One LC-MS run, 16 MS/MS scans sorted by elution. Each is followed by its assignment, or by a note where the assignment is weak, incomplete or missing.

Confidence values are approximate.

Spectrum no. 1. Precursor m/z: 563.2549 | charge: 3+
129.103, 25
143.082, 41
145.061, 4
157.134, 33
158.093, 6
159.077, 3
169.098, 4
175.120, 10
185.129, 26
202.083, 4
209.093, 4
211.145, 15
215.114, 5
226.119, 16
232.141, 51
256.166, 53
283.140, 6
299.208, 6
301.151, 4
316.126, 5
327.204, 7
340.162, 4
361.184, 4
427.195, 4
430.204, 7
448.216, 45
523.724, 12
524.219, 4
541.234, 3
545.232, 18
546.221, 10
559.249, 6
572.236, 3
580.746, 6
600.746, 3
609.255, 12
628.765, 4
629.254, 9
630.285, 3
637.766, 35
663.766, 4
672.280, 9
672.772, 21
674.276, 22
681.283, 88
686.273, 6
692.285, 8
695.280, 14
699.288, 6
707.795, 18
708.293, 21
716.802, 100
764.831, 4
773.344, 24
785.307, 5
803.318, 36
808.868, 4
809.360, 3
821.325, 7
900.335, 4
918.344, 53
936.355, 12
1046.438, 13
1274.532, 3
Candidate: unassigned

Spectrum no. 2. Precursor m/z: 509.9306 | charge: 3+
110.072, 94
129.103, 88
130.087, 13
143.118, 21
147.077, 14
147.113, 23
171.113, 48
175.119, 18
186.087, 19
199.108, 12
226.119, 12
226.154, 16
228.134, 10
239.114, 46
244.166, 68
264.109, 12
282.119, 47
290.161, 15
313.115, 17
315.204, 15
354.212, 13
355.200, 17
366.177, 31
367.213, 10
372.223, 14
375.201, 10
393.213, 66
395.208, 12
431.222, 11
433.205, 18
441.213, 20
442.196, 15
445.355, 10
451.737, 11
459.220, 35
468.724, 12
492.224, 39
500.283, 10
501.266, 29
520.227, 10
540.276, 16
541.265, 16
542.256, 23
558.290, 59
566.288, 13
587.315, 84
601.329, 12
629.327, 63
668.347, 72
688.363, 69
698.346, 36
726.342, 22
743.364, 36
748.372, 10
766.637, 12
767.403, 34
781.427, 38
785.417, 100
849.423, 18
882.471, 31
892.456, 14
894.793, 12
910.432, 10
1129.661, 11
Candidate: KNN[+0.9840]TVANPTSQQPK, 0.50; or KN[+0.9840]NTVANPTSQQPK, 0.45
Too few site-determining ions to place the modification firmly.
Fragment matches (top candidate):
129.103  y1-H2O
130.087  y1-NH3
143.118  internal-VA-CO
147.113  y1
171.113  internal-VA
186.087  internal-AN
199.108  internal-PT
226.119  b2-NH3
226.154  y2-H2O
244.166  y2
354.212  y3-H2O
355.200  y3-NH3
372.223  y3
393.213  y7++
431.222  a4
441.213  b4-H2O
442.196  b4-NH3
459.220  b4
500.283  y4
540.276  b5-H2O
541.265  b5-NH3
542.256  internal-PTSQQ
558.290  b5
587.315  y5
601.329  a6
629.327  b6
688.363  y6
726.342  b7-NH3
743.364  b7
767.403  y7-H2O
785.417  y7

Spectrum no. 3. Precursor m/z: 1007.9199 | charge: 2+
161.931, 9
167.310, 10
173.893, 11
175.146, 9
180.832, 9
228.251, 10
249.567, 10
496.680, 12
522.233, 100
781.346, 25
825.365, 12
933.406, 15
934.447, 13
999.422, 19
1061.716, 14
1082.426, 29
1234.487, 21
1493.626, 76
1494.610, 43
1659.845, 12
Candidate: RYSDPAQN[+0.9840]GEDSSGSGGSSR, 0.60
Fragment matches:
522.233  b4
781.346  y9
933.406  b8
999.422  precursor-NH3++
1082.426  y12
1234.487  b11
1493.626  y16

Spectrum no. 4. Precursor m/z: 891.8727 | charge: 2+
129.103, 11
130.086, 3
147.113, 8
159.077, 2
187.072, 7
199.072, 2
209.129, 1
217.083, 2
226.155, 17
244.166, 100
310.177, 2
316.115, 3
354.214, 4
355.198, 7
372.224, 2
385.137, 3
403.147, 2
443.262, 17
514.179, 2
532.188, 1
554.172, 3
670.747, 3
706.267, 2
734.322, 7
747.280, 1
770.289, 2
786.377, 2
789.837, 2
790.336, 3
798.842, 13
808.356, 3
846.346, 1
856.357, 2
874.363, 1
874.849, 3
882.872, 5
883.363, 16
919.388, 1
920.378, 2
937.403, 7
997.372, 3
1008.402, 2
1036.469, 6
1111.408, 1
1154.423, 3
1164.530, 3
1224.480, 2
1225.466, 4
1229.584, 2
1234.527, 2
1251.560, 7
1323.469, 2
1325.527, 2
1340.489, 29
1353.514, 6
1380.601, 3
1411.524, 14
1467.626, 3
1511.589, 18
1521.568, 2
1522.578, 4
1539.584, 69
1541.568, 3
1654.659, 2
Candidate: ADESESQVENNDAQPK plus a sodium ion in place of a proton (+21.982 Da), site not determined, 0.90
Fragment matches:
129.103  y1-H2O
130.086  y1-NH3
147.113  y1
159.077  a2
187.072  b2
199.072  internal-ES-H2O
217.083  internal-ES
226.155  y2-H2O
244.166  y2
316.115  b3
354.214  y3-H2O
355.198  y3-NH3
372.224  y3
385.137  b4-H2O
403.147  b4
443.262  y4
514.179  b5-H2O
532.188  b5
734.322  y13++
747.280  b7
786.377  y7
789.837  y14-H2O++
790.336  y14-NH3++
798.842  y14++
846.346  b8
856.357  y15++
882.872  precursor-H2O++
883.363  precursor-NH3++
919.388  y8-H2O
920.378  y8-NH3
937.403  y8
997.372  b9
1036.469  y9
1111.408  b10
1164.530  y10
1225.466  b11
1234.527  y11-NH3
1251.560  y11
1323.469  b12-NH3
1340.489  b12
1380.601  y12
1411.524  b13
1467.626  y13
1511.589  a14
1521.568  b14-H2O
1539.584  b14

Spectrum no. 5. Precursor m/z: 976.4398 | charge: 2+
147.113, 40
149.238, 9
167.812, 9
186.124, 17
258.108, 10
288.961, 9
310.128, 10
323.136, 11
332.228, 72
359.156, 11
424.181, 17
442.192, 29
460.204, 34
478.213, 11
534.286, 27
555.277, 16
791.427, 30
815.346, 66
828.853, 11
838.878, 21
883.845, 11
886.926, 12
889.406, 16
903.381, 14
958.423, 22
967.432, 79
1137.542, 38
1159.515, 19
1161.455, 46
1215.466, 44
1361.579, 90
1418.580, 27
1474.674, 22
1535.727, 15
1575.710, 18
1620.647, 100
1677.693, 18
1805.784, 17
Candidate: SSTTTISDGSSDASVSDGKK + a sodium ion in place of a proton (+21.982 Da) (site open), 0.90
Fragment matches:
147.113  y1
186.124  internal-GK
258.108  b3-H2O
332.228  y3
359.156  b4-H2O
460.204  b5-H2O
478.213  b5
534.286  y5
791.427  y8
815.346  b8
838.878  y17++
889.406  y18++
903.381  b19++
967.432  precursor-H2O++
1137.542  y12
1161.455  b12
1361.579  y14
1418.580  b15
1474.674  y15
1575.710  y16
1620.647  b17
1677.693  b18
1805.784  b19

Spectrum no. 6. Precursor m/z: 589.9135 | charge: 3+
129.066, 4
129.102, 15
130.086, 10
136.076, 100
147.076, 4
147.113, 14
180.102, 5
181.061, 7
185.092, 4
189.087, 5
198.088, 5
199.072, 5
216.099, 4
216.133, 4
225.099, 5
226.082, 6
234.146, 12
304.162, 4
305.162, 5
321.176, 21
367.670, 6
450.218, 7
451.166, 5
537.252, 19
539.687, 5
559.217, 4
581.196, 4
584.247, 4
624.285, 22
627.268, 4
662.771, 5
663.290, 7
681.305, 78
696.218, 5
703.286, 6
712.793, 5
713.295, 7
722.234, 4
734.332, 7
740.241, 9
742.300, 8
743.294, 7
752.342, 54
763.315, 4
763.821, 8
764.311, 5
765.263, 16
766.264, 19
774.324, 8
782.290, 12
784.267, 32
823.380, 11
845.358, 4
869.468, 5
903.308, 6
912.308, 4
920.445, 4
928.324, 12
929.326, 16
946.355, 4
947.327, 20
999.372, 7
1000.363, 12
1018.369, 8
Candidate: QNTTAEDYAAGSSESSK plus a sodium ion in place of a proton (+21.982 Da), site not determined, 0.90
Fragment matches:
129.066  internal-AG
129.102  y1-H2O
130.086  y1-NH3
136.076  immonium Y
147.113  y1
198.088  internal-NT-H2O
216.099  internal-NT
216.133  y2-H2O
225.099  b2-H2O
226.082  b2-NH3
234.146  y2
321.176  y3
367.670  y8-H2O++
450.218  y4
537.252  y5
624.285  y6
627.268  b6-H2O
663.290  y7-H2O
681.305  y7
712.793  y14++
713.295  y14++ M+1
734.332  y8-H2O
752.342  y8
763.315  y15++
765.263  b7-NH3
782.290  b7
823.380  y9
928.324  b8-NH3
999.372  b9-NH3

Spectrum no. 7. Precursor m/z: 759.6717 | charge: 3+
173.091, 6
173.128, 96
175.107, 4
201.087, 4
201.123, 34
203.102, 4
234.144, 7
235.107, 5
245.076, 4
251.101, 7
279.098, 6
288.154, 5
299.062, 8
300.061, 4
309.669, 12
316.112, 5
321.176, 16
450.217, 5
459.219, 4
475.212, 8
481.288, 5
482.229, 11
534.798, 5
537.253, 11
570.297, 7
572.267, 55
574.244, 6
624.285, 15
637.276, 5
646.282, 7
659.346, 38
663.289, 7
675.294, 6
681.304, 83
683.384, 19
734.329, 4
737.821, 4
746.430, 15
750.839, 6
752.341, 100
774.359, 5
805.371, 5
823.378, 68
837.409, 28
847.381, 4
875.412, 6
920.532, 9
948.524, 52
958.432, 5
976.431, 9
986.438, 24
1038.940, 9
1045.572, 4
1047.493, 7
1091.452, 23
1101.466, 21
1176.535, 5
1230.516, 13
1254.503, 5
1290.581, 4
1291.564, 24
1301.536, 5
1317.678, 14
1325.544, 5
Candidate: SISDKQN[+0.9840]TTAEDYAAGSSESSK, 0.95
Fragment matches:
173.091  internal-TA
173.128  a2
175.107  internal-TT-CO
201.087  internal-AE
201.123  b2
203.102  internal-TT
234.144  y2
235.107  internal-YA
245.076  internal-ED
251.101  internal-DY-CO
279.098  internal-DY
288.154  b3
316.112  internal-AED
321.176  y3
450.217  y4
459.219  internal-SDKQ
537.253  y5
624.285  y6
637.276  b12-H2O++
646.282  b12++
663.289  y7-H2O
681.304  y7
734.329  y8-H2O
752.341  y8
774.359  b7
805.371  y9-H2O
823.378  y9
875.412  b8
958.432  b9-H2O
986.438  y10
1038.940  y20++
1047.493  b10
1101.466  y11
1176.535  b11
1230.516  y12
1291.564  b12
1301.536  y13

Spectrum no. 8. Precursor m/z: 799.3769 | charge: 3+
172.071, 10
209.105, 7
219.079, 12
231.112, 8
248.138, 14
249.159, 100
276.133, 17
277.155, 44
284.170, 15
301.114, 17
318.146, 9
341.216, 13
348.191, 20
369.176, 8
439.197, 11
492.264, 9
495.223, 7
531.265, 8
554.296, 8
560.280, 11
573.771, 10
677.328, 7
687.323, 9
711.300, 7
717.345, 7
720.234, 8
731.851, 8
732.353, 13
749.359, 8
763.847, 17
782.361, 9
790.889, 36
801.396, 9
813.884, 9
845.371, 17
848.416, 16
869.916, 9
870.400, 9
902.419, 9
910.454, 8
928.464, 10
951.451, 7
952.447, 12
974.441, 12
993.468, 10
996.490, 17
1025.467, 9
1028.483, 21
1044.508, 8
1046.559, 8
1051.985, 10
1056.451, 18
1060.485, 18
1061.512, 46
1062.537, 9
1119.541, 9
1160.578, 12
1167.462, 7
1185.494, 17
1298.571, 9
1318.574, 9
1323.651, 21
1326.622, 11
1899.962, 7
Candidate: YLAM[+15.9949]VLYHAGDM[+31.9898]AGAIMQQHK, 0.20; or YLAM[+15.9949]VLYHAGDMAGAIM[+31.9898]QQHK, 0.15
Too few site-determining ions to place the modification firmly.
Fragment matches (top candidate):
249.159  a2
277.155  b2
284.170  y2
318.146  internal-AM[+15.9949]V
348.191  b3
492.264  y9++
495.223  b4
573.771  y10++
763.847  y14++
845.371  y15++
951.451  y17++
1028.483  y19-CH4SO++
1051.985  y19-NH3++
1060.485  y19++
1318.574  y12

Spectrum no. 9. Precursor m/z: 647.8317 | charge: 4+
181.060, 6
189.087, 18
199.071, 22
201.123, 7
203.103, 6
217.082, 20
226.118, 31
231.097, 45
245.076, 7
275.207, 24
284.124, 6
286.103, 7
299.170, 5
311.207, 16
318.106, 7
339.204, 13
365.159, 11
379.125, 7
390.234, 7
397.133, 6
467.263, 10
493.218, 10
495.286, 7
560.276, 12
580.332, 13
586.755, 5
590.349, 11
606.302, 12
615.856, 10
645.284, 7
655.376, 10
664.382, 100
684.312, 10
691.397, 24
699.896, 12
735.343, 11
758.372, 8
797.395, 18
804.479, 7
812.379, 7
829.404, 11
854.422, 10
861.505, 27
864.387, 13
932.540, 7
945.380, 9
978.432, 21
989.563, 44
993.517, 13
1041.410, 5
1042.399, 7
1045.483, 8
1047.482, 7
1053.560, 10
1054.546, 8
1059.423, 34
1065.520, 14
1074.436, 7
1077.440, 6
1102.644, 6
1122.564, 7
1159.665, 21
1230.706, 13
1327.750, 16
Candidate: ESSEN[+0.9840]GKTENLAPAGLGAGLTSLDKK, 0.85
Fragment matches:
189.087  a2
199.071  b2-H2O
201.123  internal-SL
203.103  internal-TE-CO
217.082  b2
226.118  internal-PAG
231.097  internal-TE
245.076  internal-EN[+0.9840]
275.207  y2
286.103  b3-H2O
299.170  internal-NLA
339.204  internal-PAGL
390.234  y3
467.263  internal-PAGLGA
495.286  y10++
580.332  y12++
586.755  b11-H2O++
590.349  y5
615.856  y13++
655.376  y14-H2O++
664.382  y14++
691.397  y6
699.896  y15++
804.479  y7
861.505  y8
932.540  y9
945.380  b9-H2O
989.563  y10
1059.423  b10-H2O
1077.440  b10
1102.644  y11
1159.665  y12
1230.706  y13
1327.750  y14

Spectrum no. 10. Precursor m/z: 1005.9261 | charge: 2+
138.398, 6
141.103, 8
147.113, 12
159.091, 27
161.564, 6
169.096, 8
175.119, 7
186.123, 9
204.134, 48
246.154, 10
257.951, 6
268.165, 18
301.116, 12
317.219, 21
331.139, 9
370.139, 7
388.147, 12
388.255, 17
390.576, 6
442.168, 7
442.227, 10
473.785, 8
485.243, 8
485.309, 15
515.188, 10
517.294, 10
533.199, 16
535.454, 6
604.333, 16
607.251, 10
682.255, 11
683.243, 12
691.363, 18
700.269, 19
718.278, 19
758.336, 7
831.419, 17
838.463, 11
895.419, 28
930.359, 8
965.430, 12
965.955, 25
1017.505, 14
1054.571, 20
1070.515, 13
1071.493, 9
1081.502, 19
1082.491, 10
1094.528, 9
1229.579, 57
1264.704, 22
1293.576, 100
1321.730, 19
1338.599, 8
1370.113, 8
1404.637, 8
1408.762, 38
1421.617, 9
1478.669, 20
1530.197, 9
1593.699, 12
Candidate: WGSSN[+0.9840]GQPDWGM[+15.9949]SSEALGK, 0.98
Fragment matches:
147.113  y1
159.091  immonium W
186.123  y2-H2O
204.134  y2
301.116  internal-N[+0.9840]GQ
317.219  y3
331.139  b3
388.147  internal-SN[+0.9840]GQ
388.255  y4
515.188  b5-H2O
517.294  y5
533.199  b5
604.333  y6
691.363  y7
700.269  b7-H2O
718.278  b7
831.419  y9-CH4SO
895.419  y9
930.359  b9
1017.505  y10-CH4SO
1081.502  y10
1229.579  y12-CH4SO
1293.576  y12
1478.669  y14
1593.699  y15

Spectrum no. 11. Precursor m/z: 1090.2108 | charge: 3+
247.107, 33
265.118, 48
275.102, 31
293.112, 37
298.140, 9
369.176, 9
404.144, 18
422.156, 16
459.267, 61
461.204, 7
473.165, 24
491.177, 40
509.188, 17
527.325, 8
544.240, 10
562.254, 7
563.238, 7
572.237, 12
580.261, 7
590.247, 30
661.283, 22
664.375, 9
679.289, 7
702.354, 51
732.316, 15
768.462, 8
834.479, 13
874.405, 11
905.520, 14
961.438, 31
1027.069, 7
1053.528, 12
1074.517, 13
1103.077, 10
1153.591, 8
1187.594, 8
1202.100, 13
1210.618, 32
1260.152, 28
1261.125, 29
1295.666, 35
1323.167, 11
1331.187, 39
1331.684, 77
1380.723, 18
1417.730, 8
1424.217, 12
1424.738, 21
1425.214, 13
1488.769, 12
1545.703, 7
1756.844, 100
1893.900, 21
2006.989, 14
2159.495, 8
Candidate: EYESVAAVNTVVLHPNQTELISGDQN[+0.9840]GNIR, 0.98
Fragment matches:
265.118  a2
275.102  b2-H2O
293.112  b2
404.144  b3-H2O
422.156  b3
459.267  y4
491.177  b4-H2O
509.188  b4
590.247  b5-H2O
661.283  b6-H2O
679.289  b6
702.354  y6
732.316  b7-H2O
874.405  y8
961.438  y9
1053.528  y19++
1074.517  y10
1103.077  y20++
1153.591  y21++
1187.594  y11
1202.100  y22-NH3++
1210.618  y22++
1260.152  y23++
1295.666  y24++
1331.187  y25++
1331.684  y25++ M+1
1380.723  y26++
1424.217  y27++
1488.769  y28++
1756.844  y16
1893.900  y17
2006.989  y18

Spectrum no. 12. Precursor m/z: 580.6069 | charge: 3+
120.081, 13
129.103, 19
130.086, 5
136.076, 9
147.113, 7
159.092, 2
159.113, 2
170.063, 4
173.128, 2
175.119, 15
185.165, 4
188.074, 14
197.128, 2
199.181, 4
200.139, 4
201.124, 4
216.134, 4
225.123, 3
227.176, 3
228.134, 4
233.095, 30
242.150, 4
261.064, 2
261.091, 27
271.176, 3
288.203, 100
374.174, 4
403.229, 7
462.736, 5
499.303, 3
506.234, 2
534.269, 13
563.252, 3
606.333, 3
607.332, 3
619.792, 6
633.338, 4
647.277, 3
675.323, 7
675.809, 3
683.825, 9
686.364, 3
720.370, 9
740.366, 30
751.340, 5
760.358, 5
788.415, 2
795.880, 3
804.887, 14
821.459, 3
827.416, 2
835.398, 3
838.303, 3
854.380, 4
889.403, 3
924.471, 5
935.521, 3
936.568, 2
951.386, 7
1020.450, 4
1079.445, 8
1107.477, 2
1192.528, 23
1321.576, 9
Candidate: MELQLNPGDSVMDIR, carrying a sodium ion in place of a proton (+21.982 Da) at an undetermined site, 0.90
Fragment matches:
175.119  y1
200.139  internal-LN-CO
228.134  internal-LN
233.095  a2
242.150  internal-LQ
261.091  b2
271.176  y2-NH3
288.203  y2
374.174  b3
403.229  y3
506.234  y9++
534.269  y4
563.252  y10++
619.792  y11++
633.338  y5
683.825  y12++
720.370  y6
740.366  y13++
795.880  y14-H2O++
804.887  y14++
1020.450  b9
1107.477  b10

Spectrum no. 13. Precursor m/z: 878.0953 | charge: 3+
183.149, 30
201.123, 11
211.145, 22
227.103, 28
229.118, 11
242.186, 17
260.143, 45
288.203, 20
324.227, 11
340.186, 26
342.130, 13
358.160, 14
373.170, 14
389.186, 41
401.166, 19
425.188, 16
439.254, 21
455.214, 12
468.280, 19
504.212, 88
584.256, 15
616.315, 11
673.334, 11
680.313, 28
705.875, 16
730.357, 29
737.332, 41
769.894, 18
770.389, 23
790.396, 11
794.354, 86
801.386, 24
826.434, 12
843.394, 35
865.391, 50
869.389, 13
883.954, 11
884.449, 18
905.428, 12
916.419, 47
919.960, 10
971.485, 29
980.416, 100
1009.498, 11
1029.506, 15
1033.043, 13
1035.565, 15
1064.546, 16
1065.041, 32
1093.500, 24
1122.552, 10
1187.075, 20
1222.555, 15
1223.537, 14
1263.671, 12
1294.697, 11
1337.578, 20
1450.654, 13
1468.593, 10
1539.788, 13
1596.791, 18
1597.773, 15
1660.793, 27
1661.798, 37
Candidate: MKEDPELKPILDEIDAGGPSAMM[+15.9949]K isolated at M+1, 0.50; or MKEDPELKPILDEIDAGGPSAM[+15.9949]MK isolated at M+1, 0.50
Too few site-determining ions to place the modification firmly.
Fragment matches (top candidate):
183.149  internal-PI-CO
201.123  internal-LD-CO
211.145  internal-PI
227.103  internal-PE
229.118  internal-LD
242.186  internal-LK
260.143  b2
324.227  internal-PIL
340.186  internal-PEL
342.130  internal-EDP
358.160  internal-LDE
373.170  internal-KED
389.186  b3
425.188  y3
439.254  internal-PILD
455.214  internal-DPEL
468.280  internal-PELK
504.212  b4
616.315  y6-CH4SO
673.334  y7-CH4SO
680.313  y6
730.357  y8-CH4SO
737.332  y7
769.894  b13++
794.354  y8
826.434  b14++
843.394  b7
865.391  y9
883.954  b15++
884.449  b15++ M+1
916.419  y10-CH4SO
971.485  b8
980.416  y10
1029.506  y11-CH4SO
1064.546  y20++
1065.041  y20++ M+1
1093.500  y11
1222.555  y12
1294.697  b11
1337.578  y13
1450.654  y14
1596.791  y16-CH4SO
1660.793  y16
1661.798  y16 M+1

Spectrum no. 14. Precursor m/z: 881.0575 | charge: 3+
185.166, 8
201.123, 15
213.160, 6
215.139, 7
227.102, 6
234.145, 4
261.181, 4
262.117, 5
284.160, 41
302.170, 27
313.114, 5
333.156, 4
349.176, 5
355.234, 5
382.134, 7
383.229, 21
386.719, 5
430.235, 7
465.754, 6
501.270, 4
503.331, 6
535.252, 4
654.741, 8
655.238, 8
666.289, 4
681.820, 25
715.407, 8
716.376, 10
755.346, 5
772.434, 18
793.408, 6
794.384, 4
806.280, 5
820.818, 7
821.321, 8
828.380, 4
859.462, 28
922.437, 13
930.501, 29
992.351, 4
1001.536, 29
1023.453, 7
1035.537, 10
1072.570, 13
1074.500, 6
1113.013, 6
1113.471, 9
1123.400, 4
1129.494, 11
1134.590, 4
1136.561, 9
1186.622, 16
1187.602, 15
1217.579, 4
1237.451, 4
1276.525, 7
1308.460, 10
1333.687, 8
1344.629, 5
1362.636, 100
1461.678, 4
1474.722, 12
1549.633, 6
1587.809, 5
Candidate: TN[+0.9840]GGSSGEDWMNAFNAAASGPDSLKR, 0.90
Fragment matches:
313.114  b4-H2O
333.156  internal-NAF
386.719  y7++
430.235  y8++
465.754  y9++
501.270  y10++
503.331  y4
715.407  y6
772.434  y7
806.280  b9
859.462  y8
930.501  y9
992.351  b10
1001.536  y10
1072.570  y11
1123.400  b11
1186.622  y12
1237.451  b12
1333.687  y13

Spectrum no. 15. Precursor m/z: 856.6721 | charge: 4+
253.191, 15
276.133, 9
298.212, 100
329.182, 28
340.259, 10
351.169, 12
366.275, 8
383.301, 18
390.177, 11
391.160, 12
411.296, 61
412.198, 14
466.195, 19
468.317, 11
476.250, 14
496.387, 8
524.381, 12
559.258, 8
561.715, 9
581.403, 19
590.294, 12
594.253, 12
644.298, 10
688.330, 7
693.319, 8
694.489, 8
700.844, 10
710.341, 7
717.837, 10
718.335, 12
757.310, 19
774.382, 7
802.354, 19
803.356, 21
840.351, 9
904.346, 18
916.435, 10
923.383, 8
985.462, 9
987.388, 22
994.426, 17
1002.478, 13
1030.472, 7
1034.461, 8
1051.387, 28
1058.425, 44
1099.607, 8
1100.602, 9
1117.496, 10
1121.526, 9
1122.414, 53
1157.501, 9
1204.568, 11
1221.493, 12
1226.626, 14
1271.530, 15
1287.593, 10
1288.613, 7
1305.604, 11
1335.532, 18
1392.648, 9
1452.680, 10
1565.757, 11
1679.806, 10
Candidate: ALLLLGLSSGPDHPDVAATFINVAM[+31.9898]MYQDM[+15.9949]GK, 0.20; or ALLLLGLSSGPDHPDVAATFINVAMM[+31.9898]YQDM[+15.9949]GK, 0.20
Too few site-determining ions to place the modification firmly.
Fragment matches (top candidate):
298.212  b3
340.259  internal-LLL
351.169  y3
383.301  a4
411.296  b4
466.195  y4
476.250  internal-TFIN
496.387  a5
524.381  b5
561.715  y9++
581.403  b6
594.253  y5
693.319  y6-CH4SO
694.489  b7
757.310  y6
840.351  y14-NH3++
987.388  y8-CH4SO
1051.387  y8
1058.425  y9-CH4SO
1122.414  y9
1157.501  y10-CH4SO
1221.493  y10
1271.530  y11-CH4SO
1335.532  y11

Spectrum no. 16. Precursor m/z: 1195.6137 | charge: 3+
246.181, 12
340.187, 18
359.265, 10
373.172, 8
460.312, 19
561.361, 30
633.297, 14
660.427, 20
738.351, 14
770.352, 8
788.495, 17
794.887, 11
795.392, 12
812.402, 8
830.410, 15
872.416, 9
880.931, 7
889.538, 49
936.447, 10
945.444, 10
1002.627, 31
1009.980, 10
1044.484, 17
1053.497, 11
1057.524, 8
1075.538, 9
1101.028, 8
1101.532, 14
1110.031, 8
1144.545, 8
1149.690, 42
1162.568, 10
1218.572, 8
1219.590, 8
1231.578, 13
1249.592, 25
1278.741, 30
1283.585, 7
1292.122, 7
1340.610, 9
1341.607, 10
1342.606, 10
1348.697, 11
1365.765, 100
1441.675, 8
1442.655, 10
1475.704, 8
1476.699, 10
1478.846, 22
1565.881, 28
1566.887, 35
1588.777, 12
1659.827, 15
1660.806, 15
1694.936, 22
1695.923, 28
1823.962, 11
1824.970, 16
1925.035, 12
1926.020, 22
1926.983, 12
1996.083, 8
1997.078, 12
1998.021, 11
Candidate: EKN[+0.9840]SLKESSASSPELATEESISEFLTQVTTLVK isolated at M+1, 0.90
Fragment matches:
246.181  y2
340.187  internal-PEL
359.265  y3
373.172  b3
460.312  y4
561.361  y5
660.427  y6
738.351  b14++
788.495  y7
794.887  b15++
795.392  b15++ M+1
812.402  b7-H2O
830.410  b7
872.416  b17-NH3++
880.931  b17++
889.538  y8
936.447  b18-H2O++
945.444  b18++
1002.627  y9
1009.980  b19++
1044.484  b20-H2O++
1053.497  b20++
1057.524  b10-H2O
1075.538  b10
1101.028  b21-H2O++
1101.532  b21-NH3++
1110.031  b21++
1144.545  b11-H2O
1149.690  y10
1162.568  b11
1231.578  b12-H2O
1249.592  b12
1278.741  y11
1365.765  y12
1475.704  b14
1476.699  b14 M+1
1478.846  y13
1565.881  y14
1566.887  y14 M+1
1588.777  b15
1659.827  b16
1660.806  b31-H2O++
1694.936  y15
1823.962  y16
1824.970  y16 M+1
1925.035  y17
1996.083  y18
1997.078  y18 M+1

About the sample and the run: Source species: Arabidopsis thaliana. Sample details: material: seedlings; time: 8 days growth, 6 h biotin labelling; medium: liquid medium; extract: streptavidin-purified biotinylated proteins, on-bead trypsin digest. The peptides come from proteins digested with trypsin. Data acquired on Q Exactive Plus.